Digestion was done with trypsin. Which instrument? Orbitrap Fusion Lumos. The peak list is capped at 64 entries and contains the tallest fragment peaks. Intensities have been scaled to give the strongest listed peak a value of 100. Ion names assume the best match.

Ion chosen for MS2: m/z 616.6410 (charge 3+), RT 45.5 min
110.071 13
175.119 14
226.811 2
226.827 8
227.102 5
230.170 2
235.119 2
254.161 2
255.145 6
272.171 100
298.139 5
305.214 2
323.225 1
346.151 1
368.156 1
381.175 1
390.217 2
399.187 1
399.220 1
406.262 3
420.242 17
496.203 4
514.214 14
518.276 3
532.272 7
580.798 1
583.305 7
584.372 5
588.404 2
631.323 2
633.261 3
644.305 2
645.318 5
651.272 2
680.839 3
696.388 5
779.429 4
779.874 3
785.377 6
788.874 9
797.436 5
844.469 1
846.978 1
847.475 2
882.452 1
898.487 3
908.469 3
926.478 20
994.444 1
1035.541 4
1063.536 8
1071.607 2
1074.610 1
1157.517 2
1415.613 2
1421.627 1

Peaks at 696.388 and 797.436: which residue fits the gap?
The two peaks differ by 101.048; this matches threonine (T), residue mass 101.048.

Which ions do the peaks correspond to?
175.119 = y1 +R | 272.171 = y2 +P | 785.377 = y7 | 420.242 = b1 +(+304.21)-N(+0.98) | 583.305 = b2 +Y | 696.388 = b3 +L | 797.436 = b4 +T | 926.478 = b5 +E | 1063.536 = b6 +H | 532.272 = b6²⁺ | 580.798 = b7²⁺ +P | 645.318 = b8²⁺ +E | 680.839 = b9²⁺ +A | 788.874 = b11²⁺ +TD | 254.161 = y2-H2O | 255.145 = y2-NH3 | 779.429 = b4-H2O | 908.469 = b5-H2O | 779.874 = b11-H2O²⁺ | 898.487 = a5 | 1035.541 = a6 | 227.102 = PE internal | 235.119 = HP internal | 298.139 = PEA internal | 368.156 = TEH internal | 399.187 = PEAT internal | 514.214 = PEATD internal | 110.071 = immonium H | 305.214 = cleaved tag

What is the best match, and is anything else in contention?
(+304.21)-N(+0.98)YLTEHPEATDPR 0.99

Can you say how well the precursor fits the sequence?
Theoretical m/z 616.6413; mass error -0.6 ppm.

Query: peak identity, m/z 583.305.
The peak at m/z 583.305 is the ion b2, which here means the first 2 residues (NY), charge 1+.

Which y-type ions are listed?
y1, y2 and y7.

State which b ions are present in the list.
b1, b2, b3, b4, b5, b6, b7, b8, b9 and b11.